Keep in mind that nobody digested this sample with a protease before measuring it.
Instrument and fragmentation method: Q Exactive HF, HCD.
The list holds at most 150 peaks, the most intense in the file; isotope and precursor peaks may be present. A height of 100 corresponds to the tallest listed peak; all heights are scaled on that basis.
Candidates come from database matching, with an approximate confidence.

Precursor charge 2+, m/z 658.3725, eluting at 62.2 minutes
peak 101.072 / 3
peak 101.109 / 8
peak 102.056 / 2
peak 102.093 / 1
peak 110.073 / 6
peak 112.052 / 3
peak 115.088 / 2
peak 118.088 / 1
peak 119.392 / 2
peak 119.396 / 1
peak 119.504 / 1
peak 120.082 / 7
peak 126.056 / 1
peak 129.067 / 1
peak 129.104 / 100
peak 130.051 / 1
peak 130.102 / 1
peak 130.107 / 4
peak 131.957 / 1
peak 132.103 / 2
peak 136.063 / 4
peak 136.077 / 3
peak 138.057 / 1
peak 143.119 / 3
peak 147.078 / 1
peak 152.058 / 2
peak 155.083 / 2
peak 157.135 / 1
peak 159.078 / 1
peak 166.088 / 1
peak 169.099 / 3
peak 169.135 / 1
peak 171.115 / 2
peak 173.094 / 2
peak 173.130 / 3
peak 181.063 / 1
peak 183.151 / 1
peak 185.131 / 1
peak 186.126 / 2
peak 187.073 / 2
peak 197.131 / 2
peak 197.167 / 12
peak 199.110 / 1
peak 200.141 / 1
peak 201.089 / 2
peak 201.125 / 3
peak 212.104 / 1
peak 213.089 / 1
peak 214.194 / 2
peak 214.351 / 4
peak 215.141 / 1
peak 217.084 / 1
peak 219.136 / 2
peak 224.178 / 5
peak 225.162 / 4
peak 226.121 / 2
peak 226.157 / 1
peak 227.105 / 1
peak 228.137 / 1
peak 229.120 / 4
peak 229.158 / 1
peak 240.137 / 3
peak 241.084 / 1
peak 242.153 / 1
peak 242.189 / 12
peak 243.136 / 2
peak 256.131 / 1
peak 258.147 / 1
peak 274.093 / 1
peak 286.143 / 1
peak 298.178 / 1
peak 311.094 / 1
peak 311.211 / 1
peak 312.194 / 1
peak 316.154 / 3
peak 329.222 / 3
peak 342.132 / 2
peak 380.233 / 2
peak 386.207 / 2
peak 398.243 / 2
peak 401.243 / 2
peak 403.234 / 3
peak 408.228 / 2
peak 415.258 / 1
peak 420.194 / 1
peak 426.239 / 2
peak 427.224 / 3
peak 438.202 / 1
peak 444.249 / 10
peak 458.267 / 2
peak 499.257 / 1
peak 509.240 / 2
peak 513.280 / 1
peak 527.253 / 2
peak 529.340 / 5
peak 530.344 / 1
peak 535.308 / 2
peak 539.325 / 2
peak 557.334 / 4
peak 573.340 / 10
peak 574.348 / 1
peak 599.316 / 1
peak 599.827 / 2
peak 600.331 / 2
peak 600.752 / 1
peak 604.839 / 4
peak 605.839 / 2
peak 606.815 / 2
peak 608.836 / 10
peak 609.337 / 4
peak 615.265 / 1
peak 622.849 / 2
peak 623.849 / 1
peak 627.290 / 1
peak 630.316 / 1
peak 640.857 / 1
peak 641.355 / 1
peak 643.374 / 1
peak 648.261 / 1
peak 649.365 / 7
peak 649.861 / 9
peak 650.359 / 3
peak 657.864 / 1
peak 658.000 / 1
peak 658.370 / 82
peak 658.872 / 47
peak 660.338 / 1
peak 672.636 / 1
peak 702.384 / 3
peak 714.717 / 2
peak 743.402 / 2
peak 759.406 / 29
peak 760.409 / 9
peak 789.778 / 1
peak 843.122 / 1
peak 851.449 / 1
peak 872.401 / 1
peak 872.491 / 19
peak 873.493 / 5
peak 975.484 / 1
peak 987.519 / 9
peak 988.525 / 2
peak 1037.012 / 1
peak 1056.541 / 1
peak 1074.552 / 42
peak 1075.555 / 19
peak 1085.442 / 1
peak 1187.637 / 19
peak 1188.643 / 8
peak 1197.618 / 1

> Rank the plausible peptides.
KLSDIGEGIREV
Probability correct: 99%

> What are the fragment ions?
[(658.37, "precursor^2"), (658.87, "precursor^2+i"), (1074.55, "y10"), (759.41, "y7"), (1187.64, "y11"), (1075.56, "y10+i"), (872.49, "y8"), (242.19, "b2"), (573.34, "y5"), (444.25, "b4"), (987.52, "y9"), (649.86, "precursor-NH3^2"), (760.41, "y7+i"), (1188.64, "y11+i"), (101.11, "a1"), (649.37, "precursor-H2O^2"), (873.49, "y8+i"), (224.18, "b2-H2O"), (529.34, "a5"), (557.33, "b5"), (225.16, "b2-NH3"), (229.12, "y2-H2O"), (316.15, "internal LSD"), (329.22, "b3"), (702.38, "y6"), (201.13, "internal LS"), (427.22, "b4-NH3"), (650.36, "precursor-NH3^2+i"), (403.23, "y3"), (173.13, "internal LS-CO"), (143.12, "internal IG-CO"), (988.53, "y9+i"), (171.12, "internal IG"), (102.06, "immonium E"), (743.40, "b7"), (214.19, "a2"), (599.83, "b11^2"), (539.33, "b5-H2O"), (426.24, "b4-H2O"), (535.31, "b10^2"), (187.07, "internal GE"), (600.33, "b11^2+i"), (386.21, "y3-NH3"), (159.08, "internal GE-CO"), (574.35, "y5+i"), (118.09, "y1"), (1056.54, "y10-H2O"), (286.14, "internal DIG"), (312.19, "b3-NH3"), (530.34, "a5+i"), (311.21, "b3-H2O")]

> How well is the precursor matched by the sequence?
The calculated value is m/z 658.3644, and the resulting error is +12.2 ppm.

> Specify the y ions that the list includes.
y1, y3, y5, y6, y7, y8, y9, y10 and y11.

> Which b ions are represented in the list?
b2, b3, b4, b5, b7, b10 and b11.